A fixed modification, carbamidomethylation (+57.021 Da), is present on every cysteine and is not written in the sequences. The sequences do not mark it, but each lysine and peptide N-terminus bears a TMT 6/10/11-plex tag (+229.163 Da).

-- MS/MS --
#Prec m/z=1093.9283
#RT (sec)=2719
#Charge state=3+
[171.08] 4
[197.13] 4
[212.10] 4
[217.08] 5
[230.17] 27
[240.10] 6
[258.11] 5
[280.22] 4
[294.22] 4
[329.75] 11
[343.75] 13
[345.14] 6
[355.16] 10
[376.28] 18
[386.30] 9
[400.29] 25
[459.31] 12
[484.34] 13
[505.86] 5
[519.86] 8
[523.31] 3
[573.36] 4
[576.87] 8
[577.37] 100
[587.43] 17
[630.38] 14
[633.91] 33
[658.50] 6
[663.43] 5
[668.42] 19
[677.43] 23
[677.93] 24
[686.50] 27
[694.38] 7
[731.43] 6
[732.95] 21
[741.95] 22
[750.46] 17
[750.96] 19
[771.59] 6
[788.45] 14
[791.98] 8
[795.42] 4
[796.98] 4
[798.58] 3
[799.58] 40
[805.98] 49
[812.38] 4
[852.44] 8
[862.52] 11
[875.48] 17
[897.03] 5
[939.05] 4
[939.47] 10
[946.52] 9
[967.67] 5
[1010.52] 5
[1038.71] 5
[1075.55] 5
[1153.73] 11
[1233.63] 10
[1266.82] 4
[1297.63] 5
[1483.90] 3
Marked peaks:
  376.28 y1+ +K
  523.31 y2+ +M[Oxidation]
  694.38 y4+ +GN
  795.42 y5+ +T
  852.44 y6+ +G
  939.47 y7+ +S
  1010.52 y8+ +A
  1297.63 y11+ +GTE
  587.43 b1+ +K
  294.22 b1++
  686.50 b2+ +V
  343.75 b2++
  799.58 b3+ +I
  400.29 b3++
  967.67 b5+ +PA
  484.34 b5++
  1038.71 b6+ +A
  519.86 b6++
  1153.73 b7+ +D
  577.37 b7++
  1266.82 b8+ +L
  633.91 b8++
  677.43 b9++ +S
  741.95 b10++ +E
  805.98 b11++ +Q
  862.52 b12++ +I
  459.31 y2-CH4SO+
  573.36 y3-CH4SO+
  630.38 y4-CH4SO+
  731.43 y5-CH4SO+
  788.45 y6-CH4SO+
  875.48 y7-CH4SO+
  946.52 y8-CH4SO+
  1075.55 y9-CH4SO+
  1233.63 y11-CH4SO+
  668.42 b9-H2O++
  732.95 b10-H2O++
  796.98 b11-H2O++
  897.03 b13-H2O++
  658.50 a2+
  771.59 a3+
  217.08 internal-SE
  240.10 internal-EQ-H2O
  258.11 internal-EQ
  345.14 internal-SEQ
  355.16 internal-PAAD
  230.17 intact tag
  677.93 b9++ isotope
Leading candidate: KVIPAADLSEQISTAGTEASGTGNM[Oxidation]K (very high, 99%)
Modifications: oxidation on M25; Monoisotopic mass: 3278.7637 Da; Precursor error: -0.2 ppm; Share of listed intensity explained: 86%; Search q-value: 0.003; Termini: one end was not made by the enzyme; Residues the ladder does not order: P4-A5, S13-A15, G16-E18, G23-N24

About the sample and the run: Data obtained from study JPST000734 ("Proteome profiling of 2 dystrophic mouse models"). Species sampled: Mus musculus. Sample details: strain: C57BL/6 background; material: tibialis anterior muscle; health: mixed: healthy and Duchenne muscular dystrophy models; time: 16 weeks of age; multiplexed genotypes: wild type, mdx, mdx52 (3 mice each); fraction: IEF fraction 65. Proteins were subjected to digestion with trypsin. The instrument was Q Exactive, and the fragmentation method was HCD.